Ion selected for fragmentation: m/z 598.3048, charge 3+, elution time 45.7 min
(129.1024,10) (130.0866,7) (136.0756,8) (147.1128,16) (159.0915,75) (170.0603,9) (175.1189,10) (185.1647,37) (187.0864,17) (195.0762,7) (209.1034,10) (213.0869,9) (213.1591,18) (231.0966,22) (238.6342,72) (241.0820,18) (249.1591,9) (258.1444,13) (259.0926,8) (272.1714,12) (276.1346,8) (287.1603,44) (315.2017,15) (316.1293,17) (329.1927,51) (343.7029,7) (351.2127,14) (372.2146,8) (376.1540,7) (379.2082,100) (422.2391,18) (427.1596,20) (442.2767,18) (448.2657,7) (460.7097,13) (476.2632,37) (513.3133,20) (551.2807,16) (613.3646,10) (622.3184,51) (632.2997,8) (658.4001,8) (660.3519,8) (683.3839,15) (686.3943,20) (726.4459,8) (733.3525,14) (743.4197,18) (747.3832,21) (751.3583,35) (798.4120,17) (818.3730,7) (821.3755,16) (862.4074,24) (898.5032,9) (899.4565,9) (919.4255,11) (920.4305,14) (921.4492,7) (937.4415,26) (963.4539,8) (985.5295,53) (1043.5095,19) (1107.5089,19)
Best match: HAGLPPLGSTDSM[Oxidation]ALGPR (secure, 99%)
Modified residues: oxidation on M13
Chemical formula: C76H125N23O25S
Precursor mass error: -0.7 ppm
Explained intensity: 48%
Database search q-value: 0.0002
Order not shown by the fragments: H1-A2, G3-L4
Identified fragments: 175.1189 y1, 209.1034 b2, 238.6342 b5++, 258.1444 int(LGS), 272.1714 y2, 287.1603 b6++, 329.1927 y3, 343.7029 b7++, 351.2127 a4, 372.2146 b8++, 379.2082 b4, 442.2767 y4, 448.2657 a5, 476.2632 b5, 513.3133 y5, 658.4001 a7, 660.3519 y6, 683.3839 y7-CH4SO, 686.3943 b7, 743.4197 b8, 747.3832 y7, 798.4120 y8-CH4SO, 862.4074 y8, 899.4565 y9-CH4SO, 963.4539 y9, 1043.5095 y11-CH4SO, 1107.5089 y11

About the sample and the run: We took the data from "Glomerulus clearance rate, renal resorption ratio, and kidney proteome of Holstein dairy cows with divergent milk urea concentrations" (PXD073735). The sample analysed here came from Bos taurus. Conditions of this sample: strain: German Holstein; material: kidney cortex and medulla; medium: total mixed ration, 15% crude protein. Proteins were proteolysed with trypsin. The data come from Q Exactive HF.